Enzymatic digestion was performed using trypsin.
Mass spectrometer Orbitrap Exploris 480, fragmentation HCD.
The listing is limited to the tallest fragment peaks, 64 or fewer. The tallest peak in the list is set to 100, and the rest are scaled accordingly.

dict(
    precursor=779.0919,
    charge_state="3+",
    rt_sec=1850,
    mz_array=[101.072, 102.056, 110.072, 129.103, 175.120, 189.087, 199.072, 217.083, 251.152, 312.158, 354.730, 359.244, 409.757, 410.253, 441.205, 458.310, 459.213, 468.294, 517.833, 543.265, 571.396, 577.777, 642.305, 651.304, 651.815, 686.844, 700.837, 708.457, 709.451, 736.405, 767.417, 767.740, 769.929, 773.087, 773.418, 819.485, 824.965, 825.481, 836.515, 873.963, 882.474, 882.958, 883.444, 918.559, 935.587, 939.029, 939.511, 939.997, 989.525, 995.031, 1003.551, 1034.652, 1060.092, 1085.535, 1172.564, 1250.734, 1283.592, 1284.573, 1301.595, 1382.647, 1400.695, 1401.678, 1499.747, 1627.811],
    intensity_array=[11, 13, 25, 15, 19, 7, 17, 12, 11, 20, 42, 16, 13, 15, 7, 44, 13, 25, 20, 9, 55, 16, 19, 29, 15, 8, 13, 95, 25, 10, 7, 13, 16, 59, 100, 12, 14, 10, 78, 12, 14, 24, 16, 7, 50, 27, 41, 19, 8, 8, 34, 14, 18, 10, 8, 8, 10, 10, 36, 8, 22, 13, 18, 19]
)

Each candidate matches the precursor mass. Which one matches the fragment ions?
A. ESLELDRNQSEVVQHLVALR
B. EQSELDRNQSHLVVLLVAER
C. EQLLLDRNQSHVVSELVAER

Choose A, ESLELDRNQSEVVQHLVALR. How many b and y ions does each candidate match? 27 for A, 1 for B and 1 for C.

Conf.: 0.99
Identified fragments: imm Q = 101.072, a1 = 102.056, imm H = 110.072, y1 = 175.120, a2 = 189.087, b2-H2O = 199.072, b2 = 217.083, internal HL = 251.152, b3-H2O = 312.158, y6 2+ = 354.730, y3 = 359.244, y7-NH3 2+ = 410.253, b4-H2O = 441.205, y4 = 458.310, b4 = 459.213, y8 2+ = 468.294, y9 2+ = 517.833, b9 2+ = 543.265, y5 = 571.396, b10-H2O 2+ = 577.777, b11-H2O 2+ = 642.305, b11 2+ = 651.304, b12 2+ = 700.837, y6 = 708.457, precursor-H2O 3+ = 773.087, precursor-NH3 3+ = 773.418, y7-NH3 = 819.485, y14 2+ = 824.965, y7 = 836.515, y15-NH3 2+ = 873.963, y15 2+ = 882.474, y8-NH3 = 918.559, y8 = 935.587, y16 2+ = 939.029, y17-NH3 2+ = 995.031, y17 2+ = 1003.551, y9 = 1034.652, y18 2+ = 1060.092, b9 = 1085.535, b10 = 1172.564, y11 = 1250.734, b11-H2O = 1283.592, b11-NH3 = 1284.573, b11 = 1301.595, b12-H2O = 1382.647, b12 = 1400.695, b13 = 1499.747, b14 = 1627.811